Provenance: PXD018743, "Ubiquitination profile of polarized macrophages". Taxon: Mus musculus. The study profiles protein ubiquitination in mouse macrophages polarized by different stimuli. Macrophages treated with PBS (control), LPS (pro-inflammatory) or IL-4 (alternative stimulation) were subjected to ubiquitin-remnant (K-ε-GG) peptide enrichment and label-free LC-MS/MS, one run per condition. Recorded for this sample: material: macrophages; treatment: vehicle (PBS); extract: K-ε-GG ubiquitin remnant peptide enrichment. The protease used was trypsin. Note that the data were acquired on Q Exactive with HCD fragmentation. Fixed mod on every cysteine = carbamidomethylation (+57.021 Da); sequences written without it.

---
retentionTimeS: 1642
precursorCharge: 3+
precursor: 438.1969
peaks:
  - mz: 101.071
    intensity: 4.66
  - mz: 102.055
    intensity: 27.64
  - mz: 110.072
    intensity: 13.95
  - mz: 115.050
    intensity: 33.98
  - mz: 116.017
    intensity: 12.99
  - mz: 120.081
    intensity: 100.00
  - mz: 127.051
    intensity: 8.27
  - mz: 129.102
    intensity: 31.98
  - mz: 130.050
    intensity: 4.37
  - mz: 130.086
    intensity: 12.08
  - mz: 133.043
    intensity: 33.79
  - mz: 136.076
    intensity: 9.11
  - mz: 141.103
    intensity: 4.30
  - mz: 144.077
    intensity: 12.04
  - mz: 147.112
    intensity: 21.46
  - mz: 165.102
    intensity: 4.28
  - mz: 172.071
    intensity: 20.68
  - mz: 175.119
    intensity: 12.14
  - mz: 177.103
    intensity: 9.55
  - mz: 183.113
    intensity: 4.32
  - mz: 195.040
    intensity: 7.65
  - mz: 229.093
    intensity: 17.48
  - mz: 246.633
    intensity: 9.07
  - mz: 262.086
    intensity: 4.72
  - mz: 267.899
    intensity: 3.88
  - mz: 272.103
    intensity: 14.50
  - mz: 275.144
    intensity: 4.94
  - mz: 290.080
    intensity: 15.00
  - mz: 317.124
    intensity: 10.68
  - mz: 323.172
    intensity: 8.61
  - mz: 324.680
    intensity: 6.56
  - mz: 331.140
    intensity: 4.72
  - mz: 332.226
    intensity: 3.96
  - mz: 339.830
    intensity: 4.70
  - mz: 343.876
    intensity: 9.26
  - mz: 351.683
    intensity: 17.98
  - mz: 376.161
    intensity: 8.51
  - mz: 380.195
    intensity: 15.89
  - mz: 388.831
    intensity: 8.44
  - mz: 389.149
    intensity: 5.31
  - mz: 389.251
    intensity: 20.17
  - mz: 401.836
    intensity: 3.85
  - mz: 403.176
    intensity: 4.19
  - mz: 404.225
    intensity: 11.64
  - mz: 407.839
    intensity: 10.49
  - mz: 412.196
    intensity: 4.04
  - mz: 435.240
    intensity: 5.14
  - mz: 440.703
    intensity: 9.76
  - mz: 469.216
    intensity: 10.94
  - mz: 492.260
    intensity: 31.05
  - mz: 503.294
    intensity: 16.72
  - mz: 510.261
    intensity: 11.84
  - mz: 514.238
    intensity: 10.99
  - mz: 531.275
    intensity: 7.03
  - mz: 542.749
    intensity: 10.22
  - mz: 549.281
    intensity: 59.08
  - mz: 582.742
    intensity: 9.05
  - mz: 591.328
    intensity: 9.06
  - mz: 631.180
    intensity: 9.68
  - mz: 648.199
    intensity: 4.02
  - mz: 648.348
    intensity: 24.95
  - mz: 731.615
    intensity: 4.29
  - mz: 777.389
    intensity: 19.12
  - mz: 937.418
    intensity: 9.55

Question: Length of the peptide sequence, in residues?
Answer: Its length is 10 residues.

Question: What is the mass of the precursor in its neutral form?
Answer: M = (m/z − 1.00728) × 3 = 1311.569 Da.

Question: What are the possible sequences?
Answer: NGGFCEVCK[+114.0429]K, confident

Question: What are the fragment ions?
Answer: y1 147.112 | y2 389.251 | y3 549.281 | y3^2 275.144 | y4 648.348 | y4^2 324.680 | y5 777.389 | y6 937.418 | y6^2 469.216 | y7^2 542.749 | b2 172.071 | b3 229.093 | b4 376.161 | y1-H2O 129.102 | y1-NH3 130.086 | y5-H2O^2 380.195 | b6-NH3 648.199 | a2 144.077 | int(GG) 115.050 | int(CE-CO) 262.086 | int(CE) 290.080 | int(CEV) 389.149 | int(CK[+114.0429]) 403.176 | imm(E) 102.055 | imm(F) 120.081 | imm(C(cam)) 133.043

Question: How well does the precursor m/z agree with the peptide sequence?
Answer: Theoretical m/z = 438.1973, thus error = -0.9 ppm.